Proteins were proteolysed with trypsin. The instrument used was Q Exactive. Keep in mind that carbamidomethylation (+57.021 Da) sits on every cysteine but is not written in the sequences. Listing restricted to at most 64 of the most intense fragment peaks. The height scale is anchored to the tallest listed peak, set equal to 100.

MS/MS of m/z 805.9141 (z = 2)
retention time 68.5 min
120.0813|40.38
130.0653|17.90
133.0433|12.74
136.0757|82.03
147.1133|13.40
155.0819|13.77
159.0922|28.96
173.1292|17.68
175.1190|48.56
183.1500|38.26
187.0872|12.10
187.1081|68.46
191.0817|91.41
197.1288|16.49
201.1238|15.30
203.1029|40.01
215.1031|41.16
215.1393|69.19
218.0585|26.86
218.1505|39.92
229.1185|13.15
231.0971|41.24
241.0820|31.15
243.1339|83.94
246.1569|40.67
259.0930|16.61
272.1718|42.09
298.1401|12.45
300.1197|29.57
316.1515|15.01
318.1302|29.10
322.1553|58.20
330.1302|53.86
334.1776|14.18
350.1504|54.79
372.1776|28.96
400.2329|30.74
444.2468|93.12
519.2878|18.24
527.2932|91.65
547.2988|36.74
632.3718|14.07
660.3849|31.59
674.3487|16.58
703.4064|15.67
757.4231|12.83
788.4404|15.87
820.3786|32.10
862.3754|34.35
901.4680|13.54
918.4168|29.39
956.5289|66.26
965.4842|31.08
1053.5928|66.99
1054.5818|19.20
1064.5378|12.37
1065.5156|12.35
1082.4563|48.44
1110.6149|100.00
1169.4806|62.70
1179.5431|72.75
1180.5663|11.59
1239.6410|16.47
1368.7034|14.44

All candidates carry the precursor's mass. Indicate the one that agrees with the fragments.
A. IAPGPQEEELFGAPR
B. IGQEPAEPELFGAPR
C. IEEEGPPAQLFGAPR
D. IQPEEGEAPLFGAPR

Pick C, IEEEGPPAQLFGAPR. A count of matched b and y ions gives 6 for A, 6 for B, 15 for C and 7 for D.

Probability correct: 0.99
Assignments: [(120.0813, "imm(F)"), (175.1190, "y1"), (215.1393, "a2"), (243.1339, "b2"), (272.1718, "y2"), (372.1776, "b3"), (400.2329, "y4"), (527.2932, "y10++"), (547.2988, "y5"), (660.3849, "y6"), (788.4404, "y7"), (956.5289, "y9"), (1053.5928, "y10"), (1064.5378, "b10"), (1110.6149, "y11"), (1239.6410, "y12"), (1368.7034, "y13")]
Probable co-eluting peptide: DVDLSGYGWEEDAR [z=2] - b2 215.1031, y2 246.1569, b3 330.1302, y7 862.3754, y9 1082.4563, y10 1169.4806